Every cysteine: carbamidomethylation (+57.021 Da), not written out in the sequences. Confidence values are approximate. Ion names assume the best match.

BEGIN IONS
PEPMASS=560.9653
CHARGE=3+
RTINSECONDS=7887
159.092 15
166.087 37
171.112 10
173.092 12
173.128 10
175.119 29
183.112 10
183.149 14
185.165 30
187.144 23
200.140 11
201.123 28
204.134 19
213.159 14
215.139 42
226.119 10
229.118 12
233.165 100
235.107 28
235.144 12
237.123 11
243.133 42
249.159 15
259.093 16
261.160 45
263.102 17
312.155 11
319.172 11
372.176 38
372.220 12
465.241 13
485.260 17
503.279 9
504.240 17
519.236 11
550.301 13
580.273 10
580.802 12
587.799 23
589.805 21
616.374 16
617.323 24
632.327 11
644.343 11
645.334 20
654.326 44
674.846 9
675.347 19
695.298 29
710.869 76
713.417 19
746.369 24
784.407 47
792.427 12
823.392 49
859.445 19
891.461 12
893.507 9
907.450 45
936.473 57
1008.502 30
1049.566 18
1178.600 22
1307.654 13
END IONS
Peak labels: 233.17 = a2, 710.87 = y12²⁺, 936.47 = y8, 823.39 = y7, 784.41 = y13²⁺, 261.16 = b2, 654.33 = y11²⁺, 215.14 = int(LE-CO), 243.13 = int(LE), 372.18 = int(LEE), 695.30 = y6, 1178.60 = y10, 589.81 = y10²⁺, 204.13 = y2, 1049.57 = y9, 485.26 = int(LEEI), 259.09 = int(EE), 1307.65 = y11, 465.24 = y4, 580.80 = y10-H2O²⁺, 632.33 = b5, 580.27 = y5, 503.28 = b4
Matches: {"IFLEEIIKDDNFGK": 0.99}
Molecular formula: C78H121N17O24
Calculated monoisotopic mass: 1679.8770 Da
Precursor error: -1.8 ppm
Share of listed intensity explained: 51%
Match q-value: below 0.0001
Measured neutral mass: 1679.874 Da
Order not shown by the fragments: N11-F12, G13-K14

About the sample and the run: Material from Aquifex aeolicus was analysed. Sample conditions: strain: VF5; material: cells; medium: SME mineral medium with thiosulfate under H2/CO2; time: late exponential phase; extract: total protein extract (5% SDS), S-Trap digestion. Digestion: trypsin. Measured on Q Exactive (HCD).